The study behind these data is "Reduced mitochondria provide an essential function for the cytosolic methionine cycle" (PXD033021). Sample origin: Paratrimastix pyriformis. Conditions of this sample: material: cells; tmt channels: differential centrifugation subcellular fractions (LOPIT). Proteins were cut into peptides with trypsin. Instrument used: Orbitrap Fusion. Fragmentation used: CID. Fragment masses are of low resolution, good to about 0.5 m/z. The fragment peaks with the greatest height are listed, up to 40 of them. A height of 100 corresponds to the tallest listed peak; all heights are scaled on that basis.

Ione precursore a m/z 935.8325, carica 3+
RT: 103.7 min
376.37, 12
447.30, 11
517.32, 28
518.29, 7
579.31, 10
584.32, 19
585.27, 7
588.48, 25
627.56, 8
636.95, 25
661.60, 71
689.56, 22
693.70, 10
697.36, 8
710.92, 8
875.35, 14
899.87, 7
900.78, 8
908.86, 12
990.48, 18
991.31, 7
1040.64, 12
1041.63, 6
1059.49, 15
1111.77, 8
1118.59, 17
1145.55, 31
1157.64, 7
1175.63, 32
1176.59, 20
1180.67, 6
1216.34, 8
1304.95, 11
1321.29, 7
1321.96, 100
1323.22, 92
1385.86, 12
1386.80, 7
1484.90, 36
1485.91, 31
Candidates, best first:
  (+229.16)-TAN(+0.98)GDGEDQGPLVPLANTQLHAK(+229.16) [95%]
Modified residues: a TMT 6/10/11-plex tag on the N-terminus, deamidation on N3 and a TMT 6/10/11-plex tag on K23 | Calculated monoisotopic mass: 2804.4710 Da | Precursor mass error: +1.7 ppm | Bond coverage: 14 of 22 | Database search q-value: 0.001 | From protein: CUB domain-containing protein (PAPYR_7798, A0ABQ8UGP8) | Residues: 896-918 | Measured neutral mass: 2804.476 Da
Fragment ions:
376.37: y1
447.30: y2
584.32: y3
697.36: y4
1040.64: y7
1321.96: y10
661.60: y10²⁺
710.92: y11²⁺
908.86: y15²⁺
1059.49: y18²⁺
1145.55: y20²⁺
517.32: b3
689.56: b5
875.35: b7
990.48: b8
1118.59: b9
1175.63: b10
588.48: b10²⁺
636.95: b11²⁺
1385.86: b12
693.70: b12²⁺
1484.90: b13
1304.95: y10-NH3
899.87: y15-H2O²⁺
1157.64: b10-H2O
518.29: b3+i
585.27: y3+i
1041.63: y7+i
1176.59: b10+i
1386.80: b12+i
1485.91: b13+i